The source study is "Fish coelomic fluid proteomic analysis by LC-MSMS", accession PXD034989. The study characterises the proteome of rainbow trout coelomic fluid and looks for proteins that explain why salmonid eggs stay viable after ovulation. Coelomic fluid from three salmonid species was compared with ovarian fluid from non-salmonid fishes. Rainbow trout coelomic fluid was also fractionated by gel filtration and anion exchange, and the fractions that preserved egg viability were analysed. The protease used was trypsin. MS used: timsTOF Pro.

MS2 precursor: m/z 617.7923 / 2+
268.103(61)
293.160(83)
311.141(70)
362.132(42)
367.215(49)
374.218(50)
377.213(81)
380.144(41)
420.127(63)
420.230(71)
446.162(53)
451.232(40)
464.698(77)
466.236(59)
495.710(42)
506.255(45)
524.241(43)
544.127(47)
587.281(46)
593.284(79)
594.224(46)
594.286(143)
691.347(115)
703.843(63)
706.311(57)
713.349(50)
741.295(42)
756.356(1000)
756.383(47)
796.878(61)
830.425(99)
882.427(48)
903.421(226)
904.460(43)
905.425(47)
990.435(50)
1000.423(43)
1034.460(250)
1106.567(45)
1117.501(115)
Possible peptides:
  VTMFYSETTR - very strong, 99%
Modified residues: none
Elemental formula: C54H83N13O18S
Calculated mass: 1233.5700 Da
Error: +0.1 ppm
Bonds covered: 6 of 9
Precursor neutral mass: 1233.570 Da
What each peak is: 377.213 y3 +TTR; 506.255 y4 +E; 593.284 y5 +S; 756.356 y6 +Y; 903.421 y7 +F; 1034.460 y8 +M; 1117.501 y9-H2O; 311.141 int. FY; 362.132 int. YSE-H2O; 380.144 int. YSE